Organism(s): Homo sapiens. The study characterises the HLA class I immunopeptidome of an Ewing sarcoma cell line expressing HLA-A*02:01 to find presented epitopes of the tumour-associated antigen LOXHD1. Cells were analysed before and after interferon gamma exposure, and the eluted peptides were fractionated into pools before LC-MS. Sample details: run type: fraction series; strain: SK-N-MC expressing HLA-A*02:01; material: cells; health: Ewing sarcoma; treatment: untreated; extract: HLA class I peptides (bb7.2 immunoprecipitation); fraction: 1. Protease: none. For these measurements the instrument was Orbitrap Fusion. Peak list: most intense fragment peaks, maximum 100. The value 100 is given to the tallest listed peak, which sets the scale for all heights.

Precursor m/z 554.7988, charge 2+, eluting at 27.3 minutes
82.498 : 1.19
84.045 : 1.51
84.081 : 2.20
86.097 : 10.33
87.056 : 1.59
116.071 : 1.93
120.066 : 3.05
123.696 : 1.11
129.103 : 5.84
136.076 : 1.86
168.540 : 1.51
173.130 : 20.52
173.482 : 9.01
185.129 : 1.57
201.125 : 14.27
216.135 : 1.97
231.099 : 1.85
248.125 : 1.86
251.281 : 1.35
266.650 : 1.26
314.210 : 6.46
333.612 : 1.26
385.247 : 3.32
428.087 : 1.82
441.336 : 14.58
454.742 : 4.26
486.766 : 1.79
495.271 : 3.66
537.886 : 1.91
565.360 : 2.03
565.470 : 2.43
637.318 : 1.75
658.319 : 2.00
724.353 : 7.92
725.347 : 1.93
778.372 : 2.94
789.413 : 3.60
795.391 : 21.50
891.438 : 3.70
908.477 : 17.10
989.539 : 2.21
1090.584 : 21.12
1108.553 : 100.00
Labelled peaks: y(1) at 120.07; y(2) at 248.13; y(6) at 637.32; y(7) at 724.35; y(8) at 795.39; y(9) at 908.48; y(9)²⁺ at 454.74; b(2) at 201.13; b(3) at 314.21; b(4) at 385.25; b(10) at 989.54; b(10)²⁺ at 495.27; y(2)-NH3 at 231.10; y(8)-NH3 at 778.37; y(9)-NH3 at 891.44; a(2) at 173.13; internal LA at 185.13; internal SK at 216.14; imm Q-NH3 at 84.05; imm K-NH3 at 84.08; imm L/I at 86.10
Call: SLLASKSSSQT
Estimated probability: 0.99
Modified residues: none
Molecular formula: C45H81N13O19
Monoisotopic mass: 1107.5772 Da
Precursor error: +5.3 ppm
Bonds covered: 6 of 10
Neutral mass: 1107.583 Da
Order not shown by the fragments: S1-L2, K6-S9